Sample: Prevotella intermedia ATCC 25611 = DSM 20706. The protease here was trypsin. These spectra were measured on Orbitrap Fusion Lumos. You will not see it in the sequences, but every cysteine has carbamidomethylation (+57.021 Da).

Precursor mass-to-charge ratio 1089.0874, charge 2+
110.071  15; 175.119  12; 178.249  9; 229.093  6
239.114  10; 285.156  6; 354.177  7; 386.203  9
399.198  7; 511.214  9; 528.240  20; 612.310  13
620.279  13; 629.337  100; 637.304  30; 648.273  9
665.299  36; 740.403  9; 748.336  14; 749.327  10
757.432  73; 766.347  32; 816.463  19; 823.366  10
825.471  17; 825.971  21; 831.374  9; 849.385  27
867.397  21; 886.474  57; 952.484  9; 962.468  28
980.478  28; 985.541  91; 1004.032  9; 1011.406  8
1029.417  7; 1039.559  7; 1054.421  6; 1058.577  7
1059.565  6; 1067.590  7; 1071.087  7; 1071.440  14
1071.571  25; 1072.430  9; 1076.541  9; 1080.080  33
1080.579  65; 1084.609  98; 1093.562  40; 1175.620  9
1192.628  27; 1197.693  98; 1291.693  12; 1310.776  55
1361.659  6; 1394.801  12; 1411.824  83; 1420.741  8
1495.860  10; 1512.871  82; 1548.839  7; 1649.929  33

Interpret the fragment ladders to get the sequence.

With m/z 1089.0874 and charge 2+, the precursor has a neutral mass of 2176.160 Da.

y ions read from the C-terminal end; the starting point is water plus a proton (19.018):
y1 175.119: +156.101 = R
y ion 629.337: +454.218 = a gap of unknown composition
y ion 757.432: +128.095 = K
y ion 886.474: +129.042 = E
y ion 985.541: +99.067 = V
y ion 1084.609: +99.068 = V
y ion 1197.693: +113.084 = L/I
y ion 1310.776: +113.083 = L/I
y ion 1411.824: +101.048 = T
y ion 1512.871: +101.047 = T
y ion 1649.929: +137.058 = H
Step from the last y ion to MH+: 527.24 = a gap of unknown composition

From the N-terminus, the b series, with one proton (1.007) as its origin:
b ion 285.156: +284.149 = possibly Q + R
b ion 399.198: +114.042 = N
b ion 528.240: +129.042 = E
b ion 665.299: +137.059 = H
b ion 766.347: +101.048 = T
b ion 867.397: +101.050 = T
b ion 980.478: +113.081 = L/I
b ion 1093.562: +113.084 = L/I
b ion 1192.628: +99.066 = V
b ion 1291.693: +99.065 = V
b ion 1420.741: +129.048 = E
b ion 1548.839: +128.098 = K

Putting the steps together: <gap 284.149>NEHTTLLVVEK<gap 454.218>R. This is not a full sequence. Any L could be I.

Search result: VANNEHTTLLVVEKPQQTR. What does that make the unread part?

284.149 Da is VAN, whose residues add up to 284.148.
454.218 Da is PQQT, whose residues add up to 454.218.
Total: 2176.160 Da calculated, 2176.160 Da from the precursor.

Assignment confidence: very strong, 99%
Peak labels: 110.071: imm(H) | 175.119: y1 | 229.093: internal-NN | 239.114: internal-HT | 285.156: b3 | 354.177: internal-PQQ | 399.198: b4 | 511.214: b5-NH3 | 528.240: b5 | 612.310: y5-NH3 | 629.337: y5 | 637.304: a6 | 648.273: b6-NH3 | 665.299: b6 | 740.403: y6-NH3 | 748.336: b7-H2O | 749.327: b7-NH3 | 757.432: y6 | 766.347: b7 | 816.463: y14-H2O^2 | 825.471: y14^2 | 825.971: y14^2 iso1 | 849.385: b8-H2O | 867.397: b8 | 886.474: y7 | 952.484: a9 | 962.468: b9-H2O | 980.478: b9 | 985.541: y8 | 1004.032: y17^2 | 1039.559: y18^2 | 1067.590: y9-NH3 | 1076.541: b10-NH3 | 1080.080: prec-H2O^2 | 1080.579: prec-NH3^2 | 1084.609: y9 | 1093.562: b10 | 1192.628: b11 | 1197.693: y10 | 1291.693: b12 | 1310.776: y11 | 1394.801: y12-NH3 | 1411.824: y12 | 1420.741: b13 | 1512.871: y13 | 1548.839: b14 | 1649.929: y14